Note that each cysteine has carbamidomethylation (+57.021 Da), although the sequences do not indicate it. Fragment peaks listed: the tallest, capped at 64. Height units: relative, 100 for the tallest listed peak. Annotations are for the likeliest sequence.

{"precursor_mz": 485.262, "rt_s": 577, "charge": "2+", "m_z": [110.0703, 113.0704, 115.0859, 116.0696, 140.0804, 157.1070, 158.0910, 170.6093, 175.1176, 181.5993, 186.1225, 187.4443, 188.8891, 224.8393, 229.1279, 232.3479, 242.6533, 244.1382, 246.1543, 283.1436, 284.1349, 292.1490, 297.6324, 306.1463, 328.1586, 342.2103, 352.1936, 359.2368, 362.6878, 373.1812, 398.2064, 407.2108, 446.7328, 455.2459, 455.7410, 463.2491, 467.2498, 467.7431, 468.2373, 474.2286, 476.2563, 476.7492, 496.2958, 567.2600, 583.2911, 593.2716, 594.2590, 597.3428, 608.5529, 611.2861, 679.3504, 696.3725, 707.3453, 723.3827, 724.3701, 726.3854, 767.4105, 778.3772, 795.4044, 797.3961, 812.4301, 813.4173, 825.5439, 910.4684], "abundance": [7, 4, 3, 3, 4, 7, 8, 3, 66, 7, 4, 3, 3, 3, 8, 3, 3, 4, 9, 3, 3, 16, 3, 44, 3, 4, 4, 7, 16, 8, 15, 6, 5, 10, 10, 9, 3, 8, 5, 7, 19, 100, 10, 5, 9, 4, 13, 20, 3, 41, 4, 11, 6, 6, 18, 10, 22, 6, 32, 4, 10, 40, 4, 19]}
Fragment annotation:
110.0703 → immonium H
157.1070 → y1-H2O
158.0910 → y1-NH3
175.1176 → y1
229.1279 → y2-NH3
244.1382 → b2
246.1543 → y2
297.6324 → b5-NH3^2
306.1463 → b5^2
342.2103 → y3-NH3
352.1936 → internal THI
359.2368 → y3
362.6878 → b6^2
373.1812 → b3
398.2064 → b7^2
407.2108 → y7^2
474.2286 → b4
476.2563 → precursor-H2O^2
476.7492 → precursor-NH3^2
496.2958 → y4
583.2911 → a5
593.2716 → b5-H2O
594.2590 → b5-NH3
597.3428 → y5
611.2861 → b5
696.3725 → a6
707.3453 → b6-NH3
724.3701 → b6
726.3854 → y6
767.4105 → a7
778.3772 → b7-NH3
795.4044 → b7
813.4173 → y7
Call: RSETHIAR, firm
Mods: none
Calculated monoisotopic mass: 968.5152 Da
Matched intensity: 77%

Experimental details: The enzyme used for digestion was trypsin. Precursors were fragmented using HCD; instrument: Orbitrap Fusion Lumos.